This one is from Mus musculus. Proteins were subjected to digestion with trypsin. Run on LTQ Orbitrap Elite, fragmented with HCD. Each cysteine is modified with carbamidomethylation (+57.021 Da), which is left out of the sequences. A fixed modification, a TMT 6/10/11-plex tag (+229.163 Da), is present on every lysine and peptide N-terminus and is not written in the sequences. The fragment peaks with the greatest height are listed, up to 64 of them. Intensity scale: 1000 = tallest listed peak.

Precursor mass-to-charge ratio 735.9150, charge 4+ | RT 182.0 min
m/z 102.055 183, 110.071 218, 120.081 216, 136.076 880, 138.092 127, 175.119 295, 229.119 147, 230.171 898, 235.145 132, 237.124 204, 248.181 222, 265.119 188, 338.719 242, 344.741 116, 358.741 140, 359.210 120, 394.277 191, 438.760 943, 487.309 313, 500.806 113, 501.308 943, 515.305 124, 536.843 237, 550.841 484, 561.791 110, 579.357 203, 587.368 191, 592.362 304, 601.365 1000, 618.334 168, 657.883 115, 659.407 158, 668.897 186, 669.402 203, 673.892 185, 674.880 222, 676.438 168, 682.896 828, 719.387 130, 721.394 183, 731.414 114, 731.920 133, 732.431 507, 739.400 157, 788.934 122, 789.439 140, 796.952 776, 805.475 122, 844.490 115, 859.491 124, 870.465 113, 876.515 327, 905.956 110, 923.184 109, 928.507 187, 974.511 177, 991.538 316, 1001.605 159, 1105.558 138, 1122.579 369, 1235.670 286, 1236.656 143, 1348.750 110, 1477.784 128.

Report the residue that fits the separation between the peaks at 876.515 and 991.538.
For a gap of 115.023, the match is aspartate (D), with residue mass 115.027.

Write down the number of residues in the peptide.
Number of residues: 20.

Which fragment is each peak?
175.119 is y_1; 676.438 is y_4; 338.719 is y_4(2+); 805.475 is y_5; 876.515 is y_6; 438.760 is y_6(2+); 991.538 is y_7; 1122.579 is y_8; 561.791 is y_8(2+); 1235.670 is y_9; 618.334 is y_9(2+); 1348.750 is y_10; 674.880 is y_10(2+); 1477.784 is y_11; 739.400 is y_11(2+); 788.934 is y_12(2+); 870.465 is y_13(2+); 359.210 is b_1; 358.741 is b_2(2+); 1001.605 is b_5; 501.308 is b_5(2+); 550.841 is b_6(2+); 601.365 is b_7(2+); 682.896 is b_8(2+); 732.431 is b_9(2+); 796.952 is b_10(2+); 659.407 is y_4-NH3; 859.491 is y_6-NH3; 974.511 is y_7-NH3; 1105.558 is y_8-NH3; 592.362 is b_7-H2O(2+); 673.892 is b_8-H2O(2+); 844.490 is b_11-H2O(2+); 731.414 is precursor-H2O(4+); 229.119 is internal EV; 237.124 is internal TY-CO; 265.119 is internal TY; 102.055 is immonium E; 136.076 is immonium Y; 230.171 is cleaved tag; 789.439 is y_12(2+)+i

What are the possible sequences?
EKVGEVTYVELLMDAEGKSR
Certainty: almost certain, 99%
Runners-up: none found